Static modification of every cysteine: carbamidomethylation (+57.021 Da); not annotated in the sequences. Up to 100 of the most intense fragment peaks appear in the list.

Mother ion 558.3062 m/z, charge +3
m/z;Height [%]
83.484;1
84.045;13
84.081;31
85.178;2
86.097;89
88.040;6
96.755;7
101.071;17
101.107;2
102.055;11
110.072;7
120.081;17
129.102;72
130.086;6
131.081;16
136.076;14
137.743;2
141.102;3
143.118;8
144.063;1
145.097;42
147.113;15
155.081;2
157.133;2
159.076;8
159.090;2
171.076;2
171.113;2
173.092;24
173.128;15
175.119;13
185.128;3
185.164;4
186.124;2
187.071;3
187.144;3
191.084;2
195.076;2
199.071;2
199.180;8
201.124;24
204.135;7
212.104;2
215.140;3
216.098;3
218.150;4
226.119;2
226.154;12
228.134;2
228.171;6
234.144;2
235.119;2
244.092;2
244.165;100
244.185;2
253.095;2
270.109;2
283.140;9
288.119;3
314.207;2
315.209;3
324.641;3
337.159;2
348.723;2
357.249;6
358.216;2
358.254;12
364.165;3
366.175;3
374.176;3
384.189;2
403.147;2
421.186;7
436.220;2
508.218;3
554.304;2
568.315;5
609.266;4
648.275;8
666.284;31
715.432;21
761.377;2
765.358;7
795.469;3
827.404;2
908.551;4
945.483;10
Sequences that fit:
  VKPGQTIALVGTSGCGK 99%
Elemental formula: C71H125N21O23S | Precursor mass error: -0.6 ppm | Intensity explained: 42% | Cleavages seen: 10 of 16 | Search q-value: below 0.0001 | Observed mass: 1671.897 Da | Order taken from the database: V1-K2, P3-A8
Matched peaks: 84.045 (Q-NH3 immonium); 84.081 (K-NH3 immonium); 86.097 (L/I immonium); 101.071 (Q immonium); 101.107 (K immonium); 129.102 (y1-H2O); 130.086 (y1-NH3); 147.113 (y1); 186.124 (y2-H2O); 204.135 (y2); 228.171 (b2); 283.140 (int. PGQ); 324.641 (y7-H2O++); 364.165 (y3); 374.176 (y8-H2O++); 384.189 (int. PGQT); 421.186 (y4); 508.218 (y5); 609.266 (y6); 648.275 (y7-H2O); 666.284 (y7); 765.358 (y8); 795.469 (b8); 908.551 (b9)
Likely also present: TADDPSLALSK (2+), giving 173.092 (b2); 234.144 (y2); 288.119 (b3); 403.147 (b4); 715.432 (y7); 945.483 (y9)

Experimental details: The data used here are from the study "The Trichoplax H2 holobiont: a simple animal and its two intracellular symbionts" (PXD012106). Sample: Trichoplax sp. H2. Experimental condition: material: whole animals. The digest was prepared with trypsin. Spectra were acquired by HCD fragmentation; the instrument was Q Exactive.